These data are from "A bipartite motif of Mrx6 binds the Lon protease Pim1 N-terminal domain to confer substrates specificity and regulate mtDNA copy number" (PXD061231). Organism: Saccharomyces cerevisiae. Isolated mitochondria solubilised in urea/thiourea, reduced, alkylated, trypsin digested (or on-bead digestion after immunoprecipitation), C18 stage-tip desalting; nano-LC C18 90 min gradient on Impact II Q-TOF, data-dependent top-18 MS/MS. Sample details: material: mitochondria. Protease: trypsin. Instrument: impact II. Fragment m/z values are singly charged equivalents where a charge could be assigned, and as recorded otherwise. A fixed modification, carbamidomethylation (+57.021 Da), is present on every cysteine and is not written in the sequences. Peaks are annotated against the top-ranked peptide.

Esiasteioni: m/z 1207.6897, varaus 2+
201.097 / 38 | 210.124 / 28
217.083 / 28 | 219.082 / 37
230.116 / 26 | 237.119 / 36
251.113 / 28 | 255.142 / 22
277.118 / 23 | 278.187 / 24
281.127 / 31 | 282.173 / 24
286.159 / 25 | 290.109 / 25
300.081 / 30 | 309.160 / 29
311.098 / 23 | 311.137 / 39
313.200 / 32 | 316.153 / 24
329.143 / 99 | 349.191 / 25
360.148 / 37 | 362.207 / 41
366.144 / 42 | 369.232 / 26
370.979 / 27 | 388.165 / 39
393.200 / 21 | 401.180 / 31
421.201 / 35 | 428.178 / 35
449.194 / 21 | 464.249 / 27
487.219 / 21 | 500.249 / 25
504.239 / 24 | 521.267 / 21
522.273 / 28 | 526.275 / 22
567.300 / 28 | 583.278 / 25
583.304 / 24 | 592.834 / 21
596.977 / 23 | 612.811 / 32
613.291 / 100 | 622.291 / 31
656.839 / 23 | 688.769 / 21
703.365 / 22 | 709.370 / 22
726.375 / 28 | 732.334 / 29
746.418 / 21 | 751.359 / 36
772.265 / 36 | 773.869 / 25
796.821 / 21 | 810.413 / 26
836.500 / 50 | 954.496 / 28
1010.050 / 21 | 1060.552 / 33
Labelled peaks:
b3-H2O+ 311.14
b3+ 329.14
b6+ 613.29
b7+ 726.38
y7+ 836.50
Peptide matches:
* (+42.01)-ASQVNALLLPVIESTPLHQITK	0.60
Observed mass: 2413.365 Da